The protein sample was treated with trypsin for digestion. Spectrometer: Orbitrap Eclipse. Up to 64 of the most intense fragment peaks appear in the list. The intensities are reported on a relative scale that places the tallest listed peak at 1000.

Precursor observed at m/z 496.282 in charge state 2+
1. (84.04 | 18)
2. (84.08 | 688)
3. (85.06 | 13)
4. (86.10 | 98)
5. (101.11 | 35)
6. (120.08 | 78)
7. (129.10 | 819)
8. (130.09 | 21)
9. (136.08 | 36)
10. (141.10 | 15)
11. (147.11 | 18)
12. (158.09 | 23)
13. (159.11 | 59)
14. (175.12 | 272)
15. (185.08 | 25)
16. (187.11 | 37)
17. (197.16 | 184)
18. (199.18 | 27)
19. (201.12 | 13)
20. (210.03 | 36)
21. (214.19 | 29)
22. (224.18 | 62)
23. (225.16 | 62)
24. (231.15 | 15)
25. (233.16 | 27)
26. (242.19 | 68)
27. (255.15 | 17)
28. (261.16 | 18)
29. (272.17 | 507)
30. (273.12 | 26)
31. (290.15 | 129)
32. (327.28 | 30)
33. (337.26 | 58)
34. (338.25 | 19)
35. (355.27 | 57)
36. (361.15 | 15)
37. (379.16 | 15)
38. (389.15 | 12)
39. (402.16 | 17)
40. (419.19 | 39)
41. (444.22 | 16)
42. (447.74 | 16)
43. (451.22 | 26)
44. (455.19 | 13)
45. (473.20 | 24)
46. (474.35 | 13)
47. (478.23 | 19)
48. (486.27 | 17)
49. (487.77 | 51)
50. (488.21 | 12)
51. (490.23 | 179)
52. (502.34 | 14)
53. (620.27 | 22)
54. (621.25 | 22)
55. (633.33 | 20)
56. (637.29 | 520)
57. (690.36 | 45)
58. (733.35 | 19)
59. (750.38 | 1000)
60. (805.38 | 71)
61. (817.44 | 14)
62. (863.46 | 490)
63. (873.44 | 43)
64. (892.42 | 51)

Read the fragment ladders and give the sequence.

Precursor: m/z 496.282; charge: 2+; neutral mass: 990.549 Da.

The y-ion series, read from the C-terminus, with a start of 19.018 (water plus a proton):
y1 175.12: +156.10 = R
y2 290.15: +115.03 = D
y3 419.19: +129.04 = E
y4 490.23: +71.04 = A
y5 637.29: +147.06 = F
y6 750.38: +113.09 = L/I
y7 863.46: +113.08 = L/I
How far from the last y ion to MH+? 128.10 = K

b fragments, read from the N-terminus, starting with one proton (1.007):
b2 242.19: +241.18 = a gap that could be K + L/I
b3 355.27: +113.08 = L/I
b4 502.34: +147.07 = F
b ion 817.44: +315.10 = an unread stretch
Gap from the last b ion to MH+ - H2O: 156.11 = R

The spectrum matches KLLFAEDR, whose calculated mass is 990.550 Da. These steps cannot tell L from I.

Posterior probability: 0.99
What each peak is:
750.38: y6
84.08: immonium K-NH3
637.29: y5
863.46: y7
175.12: y1
490.23: y4
290.15: y2
86.10: immonium L/I
120.08: immonium F
242.19: b2
224.18: b2-H2O
225.16: b2-NH3
337.26: b3-H2O
355.27: b3
487.77: precursor-NH3^2
419.19: y3
101.11: a1
327.28: a3
214.19: a2
233.16: int. LF-CO
273.12: y2-NH3
473.20: y4-NH3
158.09: y1-NH3
620.27: y5-NH3
733.35: y6-NH3
338.25: b3-NH3
261.16: int. LF
84.04: immonium E-H2O
402.16: y3-NH3
817.44: b7
502.34: b4
474.35: a4